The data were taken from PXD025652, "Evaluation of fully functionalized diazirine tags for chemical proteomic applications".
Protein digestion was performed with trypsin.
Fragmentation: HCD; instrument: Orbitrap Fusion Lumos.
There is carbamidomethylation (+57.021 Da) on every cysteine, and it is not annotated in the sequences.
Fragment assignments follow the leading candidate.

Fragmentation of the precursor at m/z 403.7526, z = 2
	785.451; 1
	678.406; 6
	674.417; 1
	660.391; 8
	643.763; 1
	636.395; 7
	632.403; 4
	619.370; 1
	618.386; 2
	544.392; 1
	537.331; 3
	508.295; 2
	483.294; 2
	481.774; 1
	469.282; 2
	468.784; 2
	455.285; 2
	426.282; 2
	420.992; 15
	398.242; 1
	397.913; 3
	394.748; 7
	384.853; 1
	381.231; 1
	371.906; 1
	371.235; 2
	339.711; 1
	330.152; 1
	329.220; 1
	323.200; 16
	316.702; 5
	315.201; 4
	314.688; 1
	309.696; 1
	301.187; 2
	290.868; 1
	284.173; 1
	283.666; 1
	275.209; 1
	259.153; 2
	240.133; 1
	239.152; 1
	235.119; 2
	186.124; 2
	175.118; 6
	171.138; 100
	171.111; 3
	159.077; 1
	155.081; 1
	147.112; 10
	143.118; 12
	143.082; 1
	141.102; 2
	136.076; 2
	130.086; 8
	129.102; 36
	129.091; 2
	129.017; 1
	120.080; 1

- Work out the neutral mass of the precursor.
  805.491 Da, where the mass equals 2 times (m/z − 1.00728).

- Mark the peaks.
  147.112  y1
284.173  y2
381.231  y3
537.331  y4
636.395  y5
171.111  b2
426.282  b4
660.391  b6
129.102  y1-H2O
130.086  y1-NH3
619.370  y5-NH3
143.118  a2
632.403  a6
394.748  prec-H2O²⁺

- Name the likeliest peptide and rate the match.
  GLVRPHK
Chance of being right: 99%
Competing matches: none

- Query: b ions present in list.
  b2, b4 and b6.

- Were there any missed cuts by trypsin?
  Zero missed sites.